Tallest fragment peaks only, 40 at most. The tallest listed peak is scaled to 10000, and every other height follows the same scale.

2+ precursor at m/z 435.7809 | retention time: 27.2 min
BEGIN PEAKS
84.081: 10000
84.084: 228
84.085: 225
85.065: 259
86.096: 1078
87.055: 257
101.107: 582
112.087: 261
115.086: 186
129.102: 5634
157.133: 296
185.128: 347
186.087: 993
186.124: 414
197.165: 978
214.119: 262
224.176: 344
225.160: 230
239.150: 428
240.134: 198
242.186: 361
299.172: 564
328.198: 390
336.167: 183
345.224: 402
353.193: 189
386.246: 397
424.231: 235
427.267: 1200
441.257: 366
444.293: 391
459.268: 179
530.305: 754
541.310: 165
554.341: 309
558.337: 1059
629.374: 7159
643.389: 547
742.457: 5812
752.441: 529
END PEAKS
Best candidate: KLANVRAV (very high)
Modified residues: none
Elemental formula: C38H71N13O10
Monoisotopic mass: 869.5447 Da
Mass error: +2.9 ppm
Intensity explained: 74%
Cleavages seen: 5 of 7
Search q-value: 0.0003
Peak annotations:
BEGIN PEAKS
84.081: 10000 "imm(K-17)"
84.084: 228 "none"
84.085: 225 "none"
85.065: 259 "none"
86.096: 1078 "imm(L/I)"
87.055: 257 "imm(N)"
101.107: 582 "a1"
112.087: 261 "imm(R-17)"
115.086: 186 "none"
129.102: 5634 "none"
157.133: 296 "internal LA-28"
185.128: 347 "internal LA"
186.087: 993 "internal AN"
186.124: 414 "internal NV-28"
197.165: 978 "none"
214.119: 262 "internal NV"
224.176: 344 "b2-18"
225.160: 230 "b2-17"
239.150: 428 "none"
240.134: 198 "none"
242.186: 361 "b2"
299.172: 564 "internal LAN"
328.198: 390 "y3-17"
336.167: 183 "none"
345.224: 402 "y3"
353.193: 189 "none"
386.246: 397 "none"
424.231: 235 "none"
427.267: 1200 "b4"
441.257: 366 "internal ANVR"
444.293: 391 "y4"
459.268: 179 "none"
530.305: 754 "none"
541.310: 165 "y5-17"
554.341: 309 "none"
558.337: 1059 "y5"
629.374: 7159 "y6"
643.389: 547 "none"
742.457: 5812 "y7"
752.441: 529 "none"
END PEAKS

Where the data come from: Species: Homo sapiens. Recorded for this sample: run type: fraction series; strain: SK-N-MC expressing HLA-A*02:01; material: cells; health: Ewing sarcoma; treatment: interferon gamma; dose: 100 IU/mL; time: 24 h; extract: HLA class I peptides (bb7.2 immunoprecipitation); fraction: 2. No digest: the peptides were measured without adding a protease. The measurements used Orbitrap Fusion as the mass spectrometer and HCD for fragmentation.